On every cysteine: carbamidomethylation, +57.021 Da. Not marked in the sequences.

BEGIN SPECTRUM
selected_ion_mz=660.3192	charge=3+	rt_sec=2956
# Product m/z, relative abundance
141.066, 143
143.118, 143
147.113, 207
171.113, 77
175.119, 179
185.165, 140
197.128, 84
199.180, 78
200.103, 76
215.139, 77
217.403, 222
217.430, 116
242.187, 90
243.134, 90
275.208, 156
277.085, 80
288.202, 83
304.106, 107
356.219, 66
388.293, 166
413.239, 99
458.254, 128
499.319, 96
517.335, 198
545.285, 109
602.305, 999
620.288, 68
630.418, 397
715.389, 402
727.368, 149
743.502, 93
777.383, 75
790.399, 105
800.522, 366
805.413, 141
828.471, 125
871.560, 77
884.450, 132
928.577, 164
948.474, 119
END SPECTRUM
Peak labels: y1 175.119, y3 458.254, y4 545.285, y5 602.305, y6 715.389, y7 828.471
Suggested sequence: QTHPPQGEEM(+15.99)LLGSPWR (confidence 0.90)
Error: -0.5 ppm
Bonds covered: 6 of 16
Protein match: FRAS1-related extracellular matrix protein 2 (FREM2, F1MFH3)
Location: 614-630
Species: Bos taurus

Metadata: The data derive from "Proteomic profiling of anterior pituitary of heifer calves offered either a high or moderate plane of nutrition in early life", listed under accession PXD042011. This one is from Bos taurus. The sample: material: anterior pituitary; time: 21 weeks of age. Proteolytic enzyme: trypsin. Spectra were acquired by HCD fragmentation; the instrument was Q Exactive HF.